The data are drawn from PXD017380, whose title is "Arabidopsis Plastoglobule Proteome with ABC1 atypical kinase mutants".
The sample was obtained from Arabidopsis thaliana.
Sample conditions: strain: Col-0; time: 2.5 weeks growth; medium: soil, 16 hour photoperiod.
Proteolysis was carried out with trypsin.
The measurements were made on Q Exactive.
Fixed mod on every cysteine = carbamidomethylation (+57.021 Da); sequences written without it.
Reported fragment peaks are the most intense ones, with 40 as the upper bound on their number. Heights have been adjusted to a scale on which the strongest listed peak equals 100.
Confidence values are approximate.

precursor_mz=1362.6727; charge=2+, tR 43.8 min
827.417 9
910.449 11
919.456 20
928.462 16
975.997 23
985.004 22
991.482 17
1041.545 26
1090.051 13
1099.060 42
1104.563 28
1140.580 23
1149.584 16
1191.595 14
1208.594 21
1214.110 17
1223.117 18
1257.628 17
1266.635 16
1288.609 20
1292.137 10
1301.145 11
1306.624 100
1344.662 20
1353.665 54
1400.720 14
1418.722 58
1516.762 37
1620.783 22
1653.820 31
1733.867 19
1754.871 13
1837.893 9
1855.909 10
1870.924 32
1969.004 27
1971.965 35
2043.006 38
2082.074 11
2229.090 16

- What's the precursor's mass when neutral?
  2723.331 Da, from (m/z − 1.00728) × 2.

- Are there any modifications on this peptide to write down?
  No modifications to list.

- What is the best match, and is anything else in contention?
  GPLNNWATHLSDPLHTTIIDTFSSS
Confidence in the match: very strong, 99%

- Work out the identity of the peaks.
  y11+ 1208.594
y13+ 1418.722
y15+ 1620.783
y16+ 1733.867
y17+ 1870.924
y18+ 1971.965
y19+ 2043.006
y20+ 2229.090
b9+ 991.482
b10+ 1104.563
b11+ 1191.595
b12+ 1306.624
b14+ 1516.762
b15+ 1653.820
b15++ 827.417
b16+ 1754.871
b17+ 1855.909
b17++ 928.462
b18+ 1969.004
b18++ 985.004
b19+ 2082.074
b19++ 1041.545
b20++ 1099.060
b21++ 1149.584
b22++ 1223.117
b23++ 1266.635
y13-H2O+ 1400.720
b12-H2O+ 1288.609
b17-H2O+ 1837.893
b17-H2O++ 919.456
b18-H2O++ 975.997
b20-H2O++ 1090.051
b21-H2O++ 1140.580
b22-H2O++ 1214.110
b23-H2O++ 1257.628
b24-H2O++ 1301.145
precursor-H2O++ 1353.665

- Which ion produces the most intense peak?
  mz=1306.624; ion=b12+; description=the first 12 residues (GPLNNWATHLSD), charge 1+

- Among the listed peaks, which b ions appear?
  b9, b10, b11, b12, b14, b15, b16, b17, b18, b19, b20, b21, b22 and b23.

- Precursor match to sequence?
  Taking 1362.6668 as the calculated m/z, the error equals +4.3 ppm.

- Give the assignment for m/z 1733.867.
  The signal at m/z 1733.867 is annotated y16+: the last 16 residues (LSDPLHTTIIDTFSSS), charge 1+.